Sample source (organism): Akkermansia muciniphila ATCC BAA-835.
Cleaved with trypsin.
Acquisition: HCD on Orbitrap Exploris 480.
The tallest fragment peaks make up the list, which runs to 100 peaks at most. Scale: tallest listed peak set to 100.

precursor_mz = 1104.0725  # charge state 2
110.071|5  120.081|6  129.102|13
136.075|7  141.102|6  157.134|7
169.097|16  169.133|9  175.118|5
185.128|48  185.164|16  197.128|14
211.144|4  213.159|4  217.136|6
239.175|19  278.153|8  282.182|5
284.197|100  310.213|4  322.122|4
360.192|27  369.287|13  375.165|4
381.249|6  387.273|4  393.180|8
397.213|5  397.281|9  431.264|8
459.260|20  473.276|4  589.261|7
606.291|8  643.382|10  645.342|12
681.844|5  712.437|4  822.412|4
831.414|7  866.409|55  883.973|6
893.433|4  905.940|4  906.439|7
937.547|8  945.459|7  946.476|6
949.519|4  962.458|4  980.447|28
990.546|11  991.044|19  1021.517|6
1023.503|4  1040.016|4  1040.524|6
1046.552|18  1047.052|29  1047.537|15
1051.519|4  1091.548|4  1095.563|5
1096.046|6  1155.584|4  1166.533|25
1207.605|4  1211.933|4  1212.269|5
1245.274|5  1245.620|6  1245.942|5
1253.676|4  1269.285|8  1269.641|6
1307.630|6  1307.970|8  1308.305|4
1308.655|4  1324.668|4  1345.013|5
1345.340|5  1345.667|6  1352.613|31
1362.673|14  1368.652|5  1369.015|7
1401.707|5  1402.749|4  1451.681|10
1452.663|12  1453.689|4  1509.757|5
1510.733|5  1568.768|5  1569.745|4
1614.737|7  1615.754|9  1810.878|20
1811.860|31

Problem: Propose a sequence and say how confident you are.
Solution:
1. IAVIPVYVWWNPYNVDMK (prob. 99%)

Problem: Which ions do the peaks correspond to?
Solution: 129.10 y1-H2O | 136.08 imm. Y | 157.13 a2 | 185.13 b2 | 278.15 y2 | 284.20 b3 | 310.21 int(VIP) | 360.19 int(PVY) | 369.29 a4 | 375.17 y3-H2O | 381.25 int(AVIP) | 393.18 y3 | 397.28 b4 | 459.26 int(PVYV) | 473.28 int(IPVY) | 589.26 y5-NH3 | 606.29 y5 | 645.34 int(PVYVW) | 831.41 int(PVYVWW) | 866.41 y7 | 905.94 y14 2+ | 906.44 y14 2+ iso1 | 980.45 y8 | 1047.54 y17 2+ | 1095.56 p-NH3 2+ | 1166.53 y9 | 1352.61 y10 | 1451.68 y11 | 1614.74 y12 | 1615.75 y12 iso1 | 1810.88 y14

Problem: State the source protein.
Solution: Verru_Chthon cassette protein A (Amuc_0172, B2ULX2), residues 457 to 474.

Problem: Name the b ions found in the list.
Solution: b2, b3 and b4.

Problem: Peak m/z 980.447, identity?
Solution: The ion y8 accounts for m/z 980.447: the last 8 residues (NPYNVDMK), charge 1+.